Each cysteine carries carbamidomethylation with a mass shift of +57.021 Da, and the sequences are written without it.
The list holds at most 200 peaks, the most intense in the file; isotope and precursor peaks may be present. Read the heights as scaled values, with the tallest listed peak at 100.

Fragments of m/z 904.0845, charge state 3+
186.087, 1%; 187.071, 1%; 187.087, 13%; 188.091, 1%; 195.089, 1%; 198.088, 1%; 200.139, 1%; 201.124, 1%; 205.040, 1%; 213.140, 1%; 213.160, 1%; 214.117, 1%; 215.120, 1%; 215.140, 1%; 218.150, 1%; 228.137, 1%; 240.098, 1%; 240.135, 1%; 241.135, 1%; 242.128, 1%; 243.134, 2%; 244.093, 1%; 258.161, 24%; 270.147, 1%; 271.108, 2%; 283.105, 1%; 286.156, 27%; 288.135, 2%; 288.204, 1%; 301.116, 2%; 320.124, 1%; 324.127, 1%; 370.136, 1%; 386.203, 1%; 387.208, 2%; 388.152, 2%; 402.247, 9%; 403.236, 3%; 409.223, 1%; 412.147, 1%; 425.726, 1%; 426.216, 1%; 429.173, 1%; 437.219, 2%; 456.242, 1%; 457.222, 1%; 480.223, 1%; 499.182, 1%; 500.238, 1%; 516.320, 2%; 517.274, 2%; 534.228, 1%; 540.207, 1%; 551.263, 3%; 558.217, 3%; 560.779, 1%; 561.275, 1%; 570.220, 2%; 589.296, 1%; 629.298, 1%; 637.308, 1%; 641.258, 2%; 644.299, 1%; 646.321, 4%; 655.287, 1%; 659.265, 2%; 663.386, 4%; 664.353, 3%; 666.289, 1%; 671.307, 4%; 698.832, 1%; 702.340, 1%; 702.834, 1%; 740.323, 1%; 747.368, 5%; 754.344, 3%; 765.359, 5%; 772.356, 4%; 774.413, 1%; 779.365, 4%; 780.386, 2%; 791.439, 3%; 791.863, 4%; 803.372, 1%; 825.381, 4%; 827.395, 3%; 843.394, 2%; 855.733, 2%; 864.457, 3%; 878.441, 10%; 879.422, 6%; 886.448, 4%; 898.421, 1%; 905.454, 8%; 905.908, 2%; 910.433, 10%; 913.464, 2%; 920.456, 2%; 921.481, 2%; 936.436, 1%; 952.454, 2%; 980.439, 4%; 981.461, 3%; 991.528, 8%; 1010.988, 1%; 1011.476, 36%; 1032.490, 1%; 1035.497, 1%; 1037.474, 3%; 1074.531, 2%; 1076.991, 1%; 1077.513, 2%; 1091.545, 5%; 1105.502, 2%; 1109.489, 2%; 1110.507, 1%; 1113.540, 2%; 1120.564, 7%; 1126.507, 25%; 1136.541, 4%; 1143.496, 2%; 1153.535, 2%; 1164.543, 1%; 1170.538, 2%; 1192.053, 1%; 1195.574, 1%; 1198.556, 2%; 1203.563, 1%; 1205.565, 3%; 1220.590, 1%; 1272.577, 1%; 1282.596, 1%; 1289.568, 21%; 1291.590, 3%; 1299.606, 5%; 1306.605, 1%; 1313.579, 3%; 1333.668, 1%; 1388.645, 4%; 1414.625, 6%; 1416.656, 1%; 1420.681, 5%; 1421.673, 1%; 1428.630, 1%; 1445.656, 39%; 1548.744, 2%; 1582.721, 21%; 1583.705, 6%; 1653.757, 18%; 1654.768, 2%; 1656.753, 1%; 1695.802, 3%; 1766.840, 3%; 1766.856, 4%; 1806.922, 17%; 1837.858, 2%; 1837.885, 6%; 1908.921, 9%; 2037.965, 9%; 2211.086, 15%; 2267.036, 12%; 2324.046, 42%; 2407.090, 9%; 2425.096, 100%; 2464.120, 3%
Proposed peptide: VWTGGGDEAALAHGVYN[Deamidated]TYTEDNLR (near certain, 99%)
Modifications: deamidation on N17
Molecular formula: C118H172N32O42
Cleavages seen: 22 of 24
Neutral mass: 2709.232 Da
Annotated peaks: internal HG (195.09) | internal NL-CO (200.14) | internal NL (228.14) | a2 (258.16) | b2 (286.16) | internal WT (288.14) | y2 (288.20) | b3 (387.21) | y3 (402.25) | b4-H2O (426.22) | internal HGVY (457.22) | y4 (517.27) | y5-NH3 (629.30) | y5 (646.32) | b7-H2O (655.29) | b15-H2O^2 (702.34) | y6 (747.37) | y13^2 (791.86) | y14^2 (827.40) | p-NH3^3 (898.42) | y7 (910.43) | y8 (1011.48) | y19^2 (1076.99) | y20^2 (1105.50) | y9-NH3 (1109.49) | y9 (1126.51) | y22-H2O^2 (1153.54) | y10 (1289.57) | y11 (1388.65) | y12-NH3 (1428.63) | y12 (1445.66) | y13 (1582.72) | y14 (1653.76) | y14 isotope (1654.77) | y15 (1766.84) | y16 (1837.86) | y17 (1908.92) | y18 (2037.97) | y21 (2267.04) | y22 (2324.05) | y23-H2O (2407.09) | y23 (2425.10)

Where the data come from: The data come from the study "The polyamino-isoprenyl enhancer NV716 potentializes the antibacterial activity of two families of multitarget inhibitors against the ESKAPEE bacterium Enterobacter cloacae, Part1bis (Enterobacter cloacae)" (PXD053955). Organism: Enterobacter cloacae. Sample details: strain: ATCC 23355; material: cell lysate; extract: streptavidin enrichment of click-labelled proteins. Peptides were generated by digestion with trypsin. The measurements were made on Q Exactive Plus. Note that fragments of known charge are reported as if singly charged.